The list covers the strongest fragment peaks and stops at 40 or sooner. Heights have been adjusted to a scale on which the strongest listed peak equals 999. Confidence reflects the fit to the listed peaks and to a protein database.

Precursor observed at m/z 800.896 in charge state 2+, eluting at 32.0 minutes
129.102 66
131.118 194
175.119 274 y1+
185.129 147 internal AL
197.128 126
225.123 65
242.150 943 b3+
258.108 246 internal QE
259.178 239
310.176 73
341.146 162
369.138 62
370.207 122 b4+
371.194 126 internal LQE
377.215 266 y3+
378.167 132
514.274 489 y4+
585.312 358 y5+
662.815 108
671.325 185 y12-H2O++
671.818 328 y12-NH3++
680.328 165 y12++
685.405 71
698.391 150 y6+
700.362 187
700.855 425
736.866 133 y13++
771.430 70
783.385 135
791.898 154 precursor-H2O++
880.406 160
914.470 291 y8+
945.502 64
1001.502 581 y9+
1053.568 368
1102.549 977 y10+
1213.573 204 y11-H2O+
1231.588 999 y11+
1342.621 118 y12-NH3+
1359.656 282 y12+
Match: GALQETSDTLAHTTR (prob. 99%)
Mods: none
Molecular formula: C65H109N21O26
Bonds covered: 11 of 14
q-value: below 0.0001
Source protein: Adventurous-gliding motility protein Z (aglZ, Q1D823)
Location: 808-822
Species: Myxococcus xanthus

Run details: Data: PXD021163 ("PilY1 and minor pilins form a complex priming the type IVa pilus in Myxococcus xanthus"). The origin of the sample is Myxococcus xanthus DK 1622. Sample conditions: strain: DK1622 derivative. enzyme=trypsin. The instrument was Q Exactive.